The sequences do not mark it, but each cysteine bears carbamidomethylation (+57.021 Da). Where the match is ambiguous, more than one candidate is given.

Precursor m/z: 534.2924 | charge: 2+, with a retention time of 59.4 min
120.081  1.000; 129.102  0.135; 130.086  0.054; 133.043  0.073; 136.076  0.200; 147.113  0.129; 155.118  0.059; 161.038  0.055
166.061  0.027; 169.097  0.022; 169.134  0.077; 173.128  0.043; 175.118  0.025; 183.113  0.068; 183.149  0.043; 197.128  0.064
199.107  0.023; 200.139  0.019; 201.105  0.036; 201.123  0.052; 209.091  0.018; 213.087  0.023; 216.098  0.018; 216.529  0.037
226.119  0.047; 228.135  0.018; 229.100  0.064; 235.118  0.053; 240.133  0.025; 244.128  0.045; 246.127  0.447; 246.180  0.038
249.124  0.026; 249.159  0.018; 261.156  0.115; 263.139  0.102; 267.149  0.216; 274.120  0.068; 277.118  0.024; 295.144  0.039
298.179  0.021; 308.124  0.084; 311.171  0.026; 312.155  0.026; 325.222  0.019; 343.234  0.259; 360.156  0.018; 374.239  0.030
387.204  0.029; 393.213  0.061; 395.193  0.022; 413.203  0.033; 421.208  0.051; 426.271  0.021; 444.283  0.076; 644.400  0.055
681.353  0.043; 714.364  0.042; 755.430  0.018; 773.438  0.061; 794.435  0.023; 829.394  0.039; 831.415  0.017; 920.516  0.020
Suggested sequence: FFETVTPVK
Confidence in the match: confident
Mods: none; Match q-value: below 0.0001; Source protein: serine-type D-Ala-D-Ala carboxypeptidase (dacC, B4ET08); Protein's organism: Proteus mirabilis; Neutral mass: 1066.570 Da; Residues whose order the peaks leave open: T4-V5
Fragment matches: 120.081 Imm-F; 129.102 y1-H2O; 130.086 y1-NH3; 147.113 y1; 169.134 int(PV-CO); 173.128 int(TV-CO); 183.113 int(TV-H2O); 197.128 int(PV); 199.107 int(TP); 201.123 int(TV); 246.180 y2; 249.124 int(FE-CO); 267.149 a2; 277.118 int(FE); 295.144 b2; 325.222 y3-H2O; 343.234 y3; 426.271 y4-H2O; 444.283 y4; 644.400 y6; 755.430 y7-H2O; 773.438 y7; 920.516 y8

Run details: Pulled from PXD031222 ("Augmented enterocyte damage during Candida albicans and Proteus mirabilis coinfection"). Organisms in this study: Candida albicans and Proteus mirabilis HI4320. Experimental condition: strain: HI4320; medium: KBM cell culture medium; treatment: none (unconditioned medium); time: 5 h. Digestion of the proteins employed trypsin. The instrument used was Q Exactive HF.